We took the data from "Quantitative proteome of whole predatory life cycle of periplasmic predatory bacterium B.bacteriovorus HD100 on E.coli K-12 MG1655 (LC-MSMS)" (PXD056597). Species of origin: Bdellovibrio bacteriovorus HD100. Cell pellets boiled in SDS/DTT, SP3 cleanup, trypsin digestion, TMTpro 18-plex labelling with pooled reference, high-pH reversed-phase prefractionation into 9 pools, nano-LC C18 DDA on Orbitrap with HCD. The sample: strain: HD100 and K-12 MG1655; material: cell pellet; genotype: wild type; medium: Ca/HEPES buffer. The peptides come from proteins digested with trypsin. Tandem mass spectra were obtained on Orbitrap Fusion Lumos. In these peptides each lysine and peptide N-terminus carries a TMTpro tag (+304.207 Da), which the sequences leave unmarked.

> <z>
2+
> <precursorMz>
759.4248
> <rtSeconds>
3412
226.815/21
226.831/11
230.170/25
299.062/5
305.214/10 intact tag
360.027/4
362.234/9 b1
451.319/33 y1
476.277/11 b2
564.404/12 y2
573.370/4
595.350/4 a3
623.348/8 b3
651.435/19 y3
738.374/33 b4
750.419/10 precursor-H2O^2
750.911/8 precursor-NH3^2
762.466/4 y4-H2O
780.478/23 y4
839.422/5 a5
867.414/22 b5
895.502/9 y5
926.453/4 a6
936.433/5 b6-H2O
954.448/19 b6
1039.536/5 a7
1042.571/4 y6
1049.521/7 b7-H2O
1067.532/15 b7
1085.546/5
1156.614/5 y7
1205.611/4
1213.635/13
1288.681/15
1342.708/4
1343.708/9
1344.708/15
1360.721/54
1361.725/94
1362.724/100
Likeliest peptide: GNFDESLK
Match confidence: very high
Modifications: only the fixed ones
Molecular formula: C55[13C]14H110N12[15N]4O21
Monoisotopic mass: 1516.8383 Da
Precursor error: -2.1 ppm
Intensity explained: 43%
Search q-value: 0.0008
Source protein: Uncharacterized protein (Bd0413, Q6MQP7)
Species: Bdellovibrio bacteriovorus
Precursor neutral mass: 1516.835 Da
Order not fixed by the main ion series: none